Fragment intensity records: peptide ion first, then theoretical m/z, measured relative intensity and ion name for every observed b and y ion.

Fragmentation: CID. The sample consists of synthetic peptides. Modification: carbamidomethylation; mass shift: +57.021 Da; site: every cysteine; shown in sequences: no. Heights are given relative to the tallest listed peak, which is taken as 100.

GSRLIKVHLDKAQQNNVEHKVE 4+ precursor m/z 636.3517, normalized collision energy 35
219.147 = 1 b6+++
247.129 = 11 y2
247.469 = 11 y6+++
252.169 = 1 b7+++
256.645 = 4 y4++
264.169 = 1 b5++
297.856 = 1 b8+++
301.162 = 3 b3
321.166 = 2 y5++
323.498 = 1 y8+++
328.216 = 2 b6++
366.184 = 3 y9+++
375.224 = 16 y3
377.750 = 14 b7++
408.870 = 1 y10+++
414.246 = 4 b4
416.591 = 1 b11+++
427.722 = 4 y7++
432.549 = 14 y11+++
440.270 = 2 b12+++
446.280 = 56 b8++
475.248 = 2 y12+++
482.956 = 3 b13+++
502.822 = 26 b9++
512.283 = 25 y4
513.590 = 8 y13+++
525.642 = 6 b14+++
527.330 = 14 b5
551.285 = 5 y14+++
560.335 = 37 b10++
563.657 = 31 b15+++
596.971 = 51 y15+++
601.671 = 32 b16+++
612.802 = 4 y10++
624.383 = 40 b11++
629.994 = 12 y16+++
634.694 = 1 b17+++
641.325 = 4 y5
648.321 = 3 y11++
655.425 = 27 b6
659.901 = 5 b12++
672.692 = 20 y17+++
677.708 = 26 b18+++
712.368 = 13 y12++
723.931 = 100 b13++
740.394 = 18 y6
748.082 = 14 y19+++
754.493 = 27 b7
766.093 = 82 b20+++
769.882 = 19 y13++
787.960 = 17 b14++
799.115 = 36 b21+++
826.424 = 36 y14++
844.981 = 9 b15++
854.437 = 12 y7
891.552 = 3 b8
894.953 = 22 y15++
902.003 = 4 b16++
944.487 = 5 y16++
951.537 = 7 b17++
968.480 = 7 y8
1004.636 = 1 b9
1008.535 = 4 y17++
1016.058 = 24 b18++
1096.538 = 1 y9
1119.663 = 4 b10
1121.619 = 1 y19++
1148.635 = 1 b20++
1224.597 = 1 y10
1247.758 = 1 b11
1295.634 = 1 y11

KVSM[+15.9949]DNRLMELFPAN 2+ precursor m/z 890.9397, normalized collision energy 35
301.151 = 27 y3
315.203 = 1 b3
424.208 = 2 b7++
448.219 = 17 y4
462.238 = 4 b4
546.270 = 2 b9++
561.303 = 14 y5
577.265 = 2 b5
610.792 = 5 b10++
660.324 = 3 y11++
667.334 = 12 b11++
690.346 = 3 y6
691.308 = 3 b6
733.842 = 4 y12++
740.868 = 100 b12++
777.358 = 8 y13++
789.394 = 15 b13++
821.386 = 2 y7
824.913 = 63 b14++
847.409 = 6 b7
934.470 = 1 y8
960.493 = 1 b8
1090.571 = 1 y9
1091.534 = 8 b9
1204.614 = 6 y10
1220.576 = 24 b10
1319.641 = 5 y11
1333.660 = 29 b11
1466.677 = 1 y12
1480.729 = 95 b12
1553.709 = 3 y13
1577.781 = 1 b13
1648.819 = 1 b14
1652.777 = 2 y14

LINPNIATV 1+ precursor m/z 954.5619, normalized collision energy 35
290.171 = 1 y3
341.218 = 4 b3
403.255 = 1 y4
438.271 = 6 b4
517.298 = 3 y5
552.314 = 21 b5
614.351 = 94 y6
665.398 = 100 b6
728.394 = 63 y7
736.435 = 80 b7
837.483 = 77 b8
841.478 = 1 y8

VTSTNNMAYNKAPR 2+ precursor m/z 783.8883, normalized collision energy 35
272.172 = 27 y2
288.155 = 1 b3
343.209 = 35 y3
389.203 = 2 b4
410.227 = 1 y7++
471.304 = 22 y4
503.246 = 2 b5
532.769 = 8 y9++
585.347 = 24 y5
589.790 = 12 y10++
612.788 = 3 b11++
617.289 = 3 b6
640.314 = 26 y11++
648.306 = 3 b12++
683.830 = 100 y12++
734.354 = 44 y13++
748.329 = 57 b7
748.410 = 57 y6
819.367 = 54 b8
819.447 = 54 y7
950.488 = 24 y8
982.430 = 2 b9
1064.531 = 28 y9
1096.473 = 3 b10
1178.573 = 16 y10
1224.568 = 7 b11
1279.621 = 7 y11
1295.605 = 31 b12
1366.653 = 9 y12
1392.658 = 3 b13

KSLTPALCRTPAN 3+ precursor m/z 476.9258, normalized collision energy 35
133.061 = 1 y1
165.113 = 1 b3++
204.098 = 1 y2
216.134 = 1 b2
264.163 = 2 b5++
279.653 = 1 y5++
299.682 = 2 b6++
301.151 = 9 y3
329.218 = 1 b3
356.224 = 7 b7++
359.669 = 8 y6++
402.198 = 3 y4
416.211 = 13 y7++
430.266 = 3 b4
436.239 = 5 b8++
500.256 = 3 y9++
514.289 = 5 b9++
527.319 = 1 b5
550.779 = 2 y10++
558.299 = 7 y5
564.813 = 22 b10++
598.356 = 20 b6
607.322 = 1 y11++
613.340 = 2 b11++
648.858 = 100 b12++
650.838 = 3 y12++
711.440 = 6 b7
718.330 = 15 y6
831.414 = 2 y7
871.471 = 1 b8
902.451 = 1 y8
999.504 = 1 y9
1027.572 = 1 b9
1100.552 = 1 y10

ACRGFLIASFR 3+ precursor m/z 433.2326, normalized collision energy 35
161.597 = 1 y2++
175.119 = 4 y1
194.592 = 1 b3++
205.113 = 5 y3++
223.102 = 1 b4++
232.075 = 1 b2
240.632 = 7 y4++
296.637 = 2 b5++
297.174 = 25 y5++
322.187 = 8 y2
353.179 = 43 b6++
353.716 = 43 y6++
388.176 = 5 b3
409.219 = 100 y3
409.721 = 100 b7++
427.250 = 50 y7++
445.198 = 12 b4
445.239 = 12 b8++
455.761 = 2 y8++
480.257 = 92 y4
488.755 = 3 b9++
562.289 = 2 b10++
592.266 = 13 b5
593.341 = 41 y5
705.350 = 33 b6
706.425 = 15 y6
818.434 = 4 b7
853.493 = 1 y7
889.471 = 1 b8

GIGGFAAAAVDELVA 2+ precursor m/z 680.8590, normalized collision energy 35
285.156 = 1 b4
302.207 = 1 y3
431.250 = 2 y4
432.224 = 3 b5
503.261 = 6 b6
546.277 = 25 y5
574.298 = 12 b7
645.336 = 49 b8
645.345 = 49 y6
716.373 = 28 b9
716.383 = 28 y7
787.420 = 11 y8
815.441 = 46 b10
858.457 = 7 y9
929.494 = 5 y10
930.468 = 4 b11
1059.510 = 18 b12
1076.562 = 1 y11
1133.584 = 1 y12
1172.595 = 100 b13
1190.605 = 1 y13
1271.663 = 1 b14

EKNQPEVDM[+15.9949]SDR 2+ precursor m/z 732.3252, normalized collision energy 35
258.145 = 1 b2
290.146 = 1 y2
372.188 = 3 b3
377.178 = 2 y3
500.246 = 7 b4
524.213 = 20 y4
544.240 = 1 b9++
597.299 = 1 b5
603.756 = 1 y10++
639.240 = 15 y5
645.269 = 1 b11++
667.804 = 12 y11++
726.342 = 1 b6
738.309 = 5 y6
825.410 = 3 b7
867.351 = 3 y7
940.437 = 14 b8
964.404 = 100 y8
1087.472 = 1 b9
1092.463 = 10 y9
1174.505 = 1 b10
1206.505 = 21 y10
1289.531 = 9 b11
1334.600 = 1 y11

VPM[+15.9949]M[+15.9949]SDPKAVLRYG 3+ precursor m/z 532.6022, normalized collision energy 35
197.128 = 1 b2
198.106 = 1 y3++
239.103 = 1 y2
304.182 = 1 y5++
339.700 = 1 y6++
344.164 = 1 b3
395.204 = 1 y3
403.748 = 1 y7++
452.274 = 100 y8++
459.707 = 1 b8++
491.199 = 1 b4
495.225 = 1 b9++
508.288 = 1 y4
544.759 = 1 b10++
553.304 = 1 y10++
578.231 = 1 b5
601.301 = 1 b11++
607.356 = 1 y5
626.821 = 1 y11++
678.393 = 6 y6
679.352 = 2 b12++
693.258 = 35 b6
700.339 = 1 y12++
748.865 = 1 y13++
760.884 = 1 b13++
790.311 = 1 b7
806.488 = 1 y7
903.541 = 1 y8
918.406 = 1 b8